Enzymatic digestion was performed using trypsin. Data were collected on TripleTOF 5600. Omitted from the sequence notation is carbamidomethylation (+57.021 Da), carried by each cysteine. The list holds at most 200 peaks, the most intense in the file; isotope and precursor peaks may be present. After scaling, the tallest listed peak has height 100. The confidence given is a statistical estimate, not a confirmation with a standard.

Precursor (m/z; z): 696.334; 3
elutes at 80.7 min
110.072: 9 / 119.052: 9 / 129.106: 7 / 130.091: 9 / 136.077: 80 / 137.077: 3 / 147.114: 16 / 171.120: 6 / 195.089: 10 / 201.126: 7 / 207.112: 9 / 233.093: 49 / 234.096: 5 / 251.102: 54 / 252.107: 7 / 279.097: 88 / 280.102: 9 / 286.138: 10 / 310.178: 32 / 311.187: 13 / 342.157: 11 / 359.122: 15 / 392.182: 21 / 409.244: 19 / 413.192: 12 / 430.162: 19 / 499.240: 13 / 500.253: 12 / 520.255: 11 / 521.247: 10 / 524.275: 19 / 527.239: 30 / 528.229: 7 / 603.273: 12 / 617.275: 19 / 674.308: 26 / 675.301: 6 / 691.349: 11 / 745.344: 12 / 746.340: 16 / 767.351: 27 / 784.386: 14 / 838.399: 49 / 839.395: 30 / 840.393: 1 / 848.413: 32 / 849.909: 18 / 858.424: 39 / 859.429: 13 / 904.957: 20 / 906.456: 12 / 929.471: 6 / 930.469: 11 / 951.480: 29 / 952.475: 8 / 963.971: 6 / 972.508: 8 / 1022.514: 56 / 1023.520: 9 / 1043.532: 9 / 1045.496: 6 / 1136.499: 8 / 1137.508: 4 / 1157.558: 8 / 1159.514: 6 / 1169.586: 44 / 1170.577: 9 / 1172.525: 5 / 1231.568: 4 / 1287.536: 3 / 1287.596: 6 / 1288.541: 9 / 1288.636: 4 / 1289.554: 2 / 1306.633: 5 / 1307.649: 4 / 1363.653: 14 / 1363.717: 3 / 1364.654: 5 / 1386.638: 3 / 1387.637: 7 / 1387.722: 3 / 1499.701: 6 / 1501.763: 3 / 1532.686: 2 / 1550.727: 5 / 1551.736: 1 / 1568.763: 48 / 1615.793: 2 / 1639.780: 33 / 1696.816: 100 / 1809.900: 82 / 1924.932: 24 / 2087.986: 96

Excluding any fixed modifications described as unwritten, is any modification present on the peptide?
Modifications to report: none.

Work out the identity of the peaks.
* 147.11 = y1 +K
* 310.18 = y2 +Y
* 409.24 = y3 +V
* 524.28 = y4 +D
* 767.35 = y6 +NE
* 838.40 = y7 +A
* 951.48 = y8 +I
* 1022.51 = y9 +A
* 1169.59 = y10 +F
* 1306.63 = y11 +H
* 1363.65 = y12 +G
* 784.39 = y14^2 +GF
* 848.41 = y16^2 +GA
* 904.96 = y17^2 +I
* 279.10 = b2 +YD
* 392.18 = b3 +I
* 1136.50 = b11
* 1288.64 = y11-18
* 1550.73 = y14-17
* 1231.57 = b12-18
* 251.10 = a2
* 195.09 = int. GH
* 286.14 = int. DIG
* 342.16 = int. FGH
* 359.12 = int. NED
* 413.19 = int. GHFA
* 110.07 = imm(H)
* 136.08 = imm(Y)
* 252.11 = a2 13C
* 280.10 = b2 13C
* 839.40 = y7 13C
* 840.39 = y7 13C2
* 952.48 = y8 13C
* 1023.52 = y9 13C
* 1137.51 = b11 13C
* 1364.65 = y12 13C
* 1551.74 = y14-17 13C

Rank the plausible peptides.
{"YDIGAGFGHFAIANEDVYK": "99%"}

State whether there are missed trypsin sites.
No, none.

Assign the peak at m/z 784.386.
Peak m/z 784.386 -> y14^2: the last 14 residues (GFGHFAIANEDVYK), charge 2+.

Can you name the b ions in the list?
b2, b3 and b11.

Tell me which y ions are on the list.
y1, y2, y3, y4, y6, y7, y8, y9, y10, y11, y12, y14, y16 and y17.